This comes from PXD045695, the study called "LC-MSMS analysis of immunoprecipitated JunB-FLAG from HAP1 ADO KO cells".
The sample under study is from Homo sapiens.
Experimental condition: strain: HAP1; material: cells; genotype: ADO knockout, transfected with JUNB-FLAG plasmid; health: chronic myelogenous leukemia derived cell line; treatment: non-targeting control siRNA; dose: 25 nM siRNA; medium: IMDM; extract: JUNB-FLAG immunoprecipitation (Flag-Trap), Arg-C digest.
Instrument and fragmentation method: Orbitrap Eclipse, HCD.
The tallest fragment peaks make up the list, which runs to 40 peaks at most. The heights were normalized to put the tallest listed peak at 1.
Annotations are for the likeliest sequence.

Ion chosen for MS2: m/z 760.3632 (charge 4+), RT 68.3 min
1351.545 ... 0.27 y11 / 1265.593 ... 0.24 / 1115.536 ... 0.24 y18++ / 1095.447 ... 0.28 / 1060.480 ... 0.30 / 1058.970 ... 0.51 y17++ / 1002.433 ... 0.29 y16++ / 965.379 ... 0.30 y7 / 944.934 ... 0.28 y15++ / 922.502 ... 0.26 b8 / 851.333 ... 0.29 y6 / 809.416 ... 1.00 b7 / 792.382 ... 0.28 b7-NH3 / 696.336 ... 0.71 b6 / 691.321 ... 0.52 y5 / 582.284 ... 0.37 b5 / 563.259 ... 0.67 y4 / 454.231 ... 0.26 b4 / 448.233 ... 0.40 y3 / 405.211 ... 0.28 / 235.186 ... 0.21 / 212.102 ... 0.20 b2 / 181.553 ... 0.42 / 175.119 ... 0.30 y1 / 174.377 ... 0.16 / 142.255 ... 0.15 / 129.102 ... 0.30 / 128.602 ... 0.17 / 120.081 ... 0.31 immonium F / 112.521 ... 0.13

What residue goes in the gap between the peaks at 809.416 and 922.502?
The two peaks differ by 113.086; this matches leucine or isoleucine (L/I), residue mass 113.084.

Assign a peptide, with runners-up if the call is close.
#1 NPELQNLLLDDFFKSAVENC[Carbamidomethyl]QDSWR, 95%

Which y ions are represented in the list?
y1, y3, y4, y5, y6, y7, y11, y15, y16, y17 and y18.

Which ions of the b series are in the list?
b2, b4, b5, b6, b7 and b8.

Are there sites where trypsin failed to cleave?
Missed cleavages: 1; C-terminal to K14.